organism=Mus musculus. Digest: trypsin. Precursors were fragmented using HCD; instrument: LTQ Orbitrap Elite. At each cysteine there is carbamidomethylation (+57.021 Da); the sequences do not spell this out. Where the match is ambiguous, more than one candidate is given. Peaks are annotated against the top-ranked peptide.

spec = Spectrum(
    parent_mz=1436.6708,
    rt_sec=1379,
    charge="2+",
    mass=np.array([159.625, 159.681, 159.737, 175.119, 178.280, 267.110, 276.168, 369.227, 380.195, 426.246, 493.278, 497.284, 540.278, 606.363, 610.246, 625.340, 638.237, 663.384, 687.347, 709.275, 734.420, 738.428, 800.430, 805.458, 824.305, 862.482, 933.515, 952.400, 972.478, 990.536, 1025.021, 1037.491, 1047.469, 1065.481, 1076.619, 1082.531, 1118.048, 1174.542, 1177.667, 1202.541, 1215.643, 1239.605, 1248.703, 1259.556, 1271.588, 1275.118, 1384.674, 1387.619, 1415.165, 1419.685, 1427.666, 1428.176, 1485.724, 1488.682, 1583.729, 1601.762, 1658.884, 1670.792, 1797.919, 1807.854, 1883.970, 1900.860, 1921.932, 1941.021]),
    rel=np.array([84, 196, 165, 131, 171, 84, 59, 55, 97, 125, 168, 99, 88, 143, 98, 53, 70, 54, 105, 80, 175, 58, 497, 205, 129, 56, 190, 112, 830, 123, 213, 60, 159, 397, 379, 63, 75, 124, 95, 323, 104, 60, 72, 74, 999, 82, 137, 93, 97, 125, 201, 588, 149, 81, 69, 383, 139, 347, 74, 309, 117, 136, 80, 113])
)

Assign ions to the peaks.
175.119 [y1], 276.168 [y2], 540.278 [y4], 610.246 [a5], 638.237 [b5], 687.347 [y5], 709.275 [b6], 800.430 [y6], 824.305 [b7], 952.400 [b8], 972.478 [y8], 1025.021 [y18(2+)], 1037.491 [a9], 1047.469 [b9-18], 1065.481 [b9], 1082.531 [y19(2+)], 1118.048 [y20(2+)], 1174.542 [y10], 1202.541 [b10], 1239.605 [y22(2+)], 1259.556 [b11], 1271.588 [y11], 1275.118 [y23(2+)], 1384.674 [y12], 1387.619 [b12], 1427.666 [precursor-18(2+)], 1428.176 [precursor-17(2+)], 1485.724 [y13], 1488.682 [b13], 1583.729 [b14-18], 1601.762 [b14], 1670.792 [y15], 1807.854 [y16], 1900.860 [b17]

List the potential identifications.
1. YCAGWADKIHGQTIPSDGDIFTYTR, probability 99%

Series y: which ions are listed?
y1, y2, y4, y5, y6, y8, y10, y11, y12, y13, y15, y16, y18, y19, y20, y22 and y23.